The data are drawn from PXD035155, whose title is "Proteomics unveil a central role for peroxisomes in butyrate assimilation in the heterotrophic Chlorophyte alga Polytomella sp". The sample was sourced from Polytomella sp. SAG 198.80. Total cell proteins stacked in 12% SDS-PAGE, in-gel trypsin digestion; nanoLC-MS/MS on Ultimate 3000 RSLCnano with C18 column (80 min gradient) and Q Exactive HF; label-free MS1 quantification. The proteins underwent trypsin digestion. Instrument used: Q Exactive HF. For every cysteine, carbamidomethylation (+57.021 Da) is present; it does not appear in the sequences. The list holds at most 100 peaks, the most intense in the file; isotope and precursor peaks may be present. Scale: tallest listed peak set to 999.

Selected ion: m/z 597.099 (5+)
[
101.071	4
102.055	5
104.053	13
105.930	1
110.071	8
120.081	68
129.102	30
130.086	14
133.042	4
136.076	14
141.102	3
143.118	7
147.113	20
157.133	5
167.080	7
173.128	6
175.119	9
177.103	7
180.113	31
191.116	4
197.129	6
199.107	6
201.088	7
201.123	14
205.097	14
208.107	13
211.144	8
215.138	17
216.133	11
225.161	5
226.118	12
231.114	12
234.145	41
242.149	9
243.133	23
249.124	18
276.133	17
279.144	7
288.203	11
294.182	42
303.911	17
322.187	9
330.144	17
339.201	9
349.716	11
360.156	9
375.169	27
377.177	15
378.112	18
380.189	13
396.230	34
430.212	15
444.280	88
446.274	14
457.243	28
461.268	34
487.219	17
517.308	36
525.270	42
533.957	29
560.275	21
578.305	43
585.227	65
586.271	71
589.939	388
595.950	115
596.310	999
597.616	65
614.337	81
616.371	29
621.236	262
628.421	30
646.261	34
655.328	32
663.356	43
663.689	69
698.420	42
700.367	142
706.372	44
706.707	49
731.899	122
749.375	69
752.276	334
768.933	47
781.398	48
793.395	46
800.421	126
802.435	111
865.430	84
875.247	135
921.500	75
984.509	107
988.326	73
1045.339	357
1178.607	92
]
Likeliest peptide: KDMMDMLEFAGLHGVKPM(+15.99)IETFPLSK
P(correct): 0.90
Could also be: none
PTMs: oxidation on M18; Theoretical neutral mass: 2980.4571 Da; Share of listed intensity explained: 30%; Bond coverage: 12 of 25; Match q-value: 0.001; Source protein: Enoyl reductase (ER) domain-containing protein (PPAR00522_LOCUS15430, A0A7S0VAU5); Position in protein: 374-399; Precursor neutral mass: 2980.459 Da
Assigned peaks:
752.276	b6
621.236	b5
800.421	y14^2
731.899	y13^2
1178.607	y10
444.280	y4
614.337	y17^3
663.689	y18^3 M+1
120.081	imm F
706.707	y19^3 M+1
706.372	y19^3
663.356	y18^3
234.145	y2
129.102	y1-H2O
533.957	y14^3
375.169	b3
147.113	y1
378.112	internal DMM
487.219	internal PM(+15.99)IE
276.133	internal FAG
130.086	y1-NH3
104.053	imm M
226.118	b2-H2O
216.133	a2
242.149	internal AGL
360.156	internal DML
110.071	imm H
102.055	imm E